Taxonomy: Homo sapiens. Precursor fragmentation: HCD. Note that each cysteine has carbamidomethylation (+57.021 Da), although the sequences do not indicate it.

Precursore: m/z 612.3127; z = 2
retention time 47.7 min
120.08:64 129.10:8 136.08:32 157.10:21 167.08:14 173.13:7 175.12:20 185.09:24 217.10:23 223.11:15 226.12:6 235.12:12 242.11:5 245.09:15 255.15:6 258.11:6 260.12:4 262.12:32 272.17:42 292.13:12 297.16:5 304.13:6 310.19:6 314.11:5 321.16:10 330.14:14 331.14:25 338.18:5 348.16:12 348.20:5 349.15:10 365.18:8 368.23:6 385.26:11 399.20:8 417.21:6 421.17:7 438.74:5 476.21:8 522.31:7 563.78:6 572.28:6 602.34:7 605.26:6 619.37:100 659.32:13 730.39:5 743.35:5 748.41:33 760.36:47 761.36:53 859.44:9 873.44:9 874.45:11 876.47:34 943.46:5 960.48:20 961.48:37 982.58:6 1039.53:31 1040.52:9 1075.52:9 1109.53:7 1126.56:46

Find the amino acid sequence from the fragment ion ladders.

The precursor is at m/z 612.3127, its charge is 2+, and its neutral mass is 1222.611 Da.

y ions read from the C-terminal end; the starting point is water plus a proton (19.018):
y1 175.12: +156.10 = R
y2 272.17: +97.05 = P
y3 385.26: +113.09 = L/I
y4 522.31: +137.05 = H
y5 619.37: +97.06 = P
y6 748.41: +129.04 = E
y7 876.47: +128.06 = Q
y8 1039.53: +163.06 = Y
y9 1126.56: +87.03 = S
What remains between the final y ion and the whole peptide (MH+)? 97.06 = P

b series, N-terminal end first, starting from the mass of a proton (1.007):
b2 185.09: +184.08 = a gap (could be P + S, in either order)
b3 348.16: +163.07 = Y
b4 476.21: +128.05 = Q
b5 605.26: +129.05 = E

PSYQEPHLPR matches; calculated mass 1222.609 Da. The masses do not tell L from I, so that choice is not read from the ladders.

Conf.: confident, 99%
Fragment annotation:
175.12,y1
272.17,y2
385.26,y3
522.31,y4
619.37,y5
310.19,y5 2+
748.41,y6
876.47,y7
438.74,y7 2+
1039.53,y8
1126.56,y9
563.78,y9 2+
185.09,b2
348.16,b3
476.21,b4
605.26,b5
255.15,y2-NH3
368.23,y3-NH3
602.34,y5-NH3
730.39,y6-H2O
859.44,y7-NH3
1109.53,y9-NH3
167.08,b2-H2O
330.14,b3-H2O
157.10,a2
235.12,int. PH
258.11,int. QE
292.13,int. YQ
348.20,int. PHL
421.17,int. YQE
136.08,imm Y